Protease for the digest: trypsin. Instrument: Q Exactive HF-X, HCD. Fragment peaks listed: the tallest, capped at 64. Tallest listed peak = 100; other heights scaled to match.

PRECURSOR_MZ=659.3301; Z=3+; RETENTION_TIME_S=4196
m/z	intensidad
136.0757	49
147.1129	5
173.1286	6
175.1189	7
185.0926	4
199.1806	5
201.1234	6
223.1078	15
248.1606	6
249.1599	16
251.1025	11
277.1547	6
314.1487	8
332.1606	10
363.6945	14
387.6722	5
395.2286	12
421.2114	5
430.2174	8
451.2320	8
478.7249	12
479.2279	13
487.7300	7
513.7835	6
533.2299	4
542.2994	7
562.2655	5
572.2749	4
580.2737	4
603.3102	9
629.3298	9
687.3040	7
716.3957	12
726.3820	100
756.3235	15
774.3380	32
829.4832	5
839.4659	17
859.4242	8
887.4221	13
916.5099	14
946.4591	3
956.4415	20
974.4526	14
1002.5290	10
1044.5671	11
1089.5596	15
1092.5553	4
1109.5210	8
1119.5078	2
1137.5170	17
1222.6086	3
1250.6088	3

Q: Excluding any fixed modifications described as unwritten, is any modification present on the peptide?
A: The answer is no.

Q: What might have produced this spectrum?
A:
1) SDSRSPGSISYLPSFFTK, probability 0.99

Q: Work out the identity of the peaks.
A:
mz,ion
136.0757,imm. Y
147.1129,y1
173.1286,internal SI-CO
185.0926,internal SP
201.1234,internal SI
223.1078,internal SY-CO
248.1606,y2
249.1599,internal YL-CO
251.1025,internal SY
277.1547,internal YL
314.1487,internal PSF-H2O
332.1606,internal PSF
363.6945,y6++
387.6722,b8++
395.2286,y3
478.7249,b10-H2O++
479.2279,internal PSFF
487.7300,b10++
533.2299,b5
542.2994,y4
580.2737,internal PSFFT
629.3298,y5
687.3040,b7
726.3820,y6
756.3235,b8-H2O
774.3380,b8
839.4659,y7
859.4242,a9
887.4221,b9
946.4591,a10
956.4415,b10-H2O
974.4526,b10
1002.5290,y8
1089.5596,y9
1109.5210,a11
1119.5078,b11-H2O
1137.5170,b11
1222.6086,a12
1250.6088,b12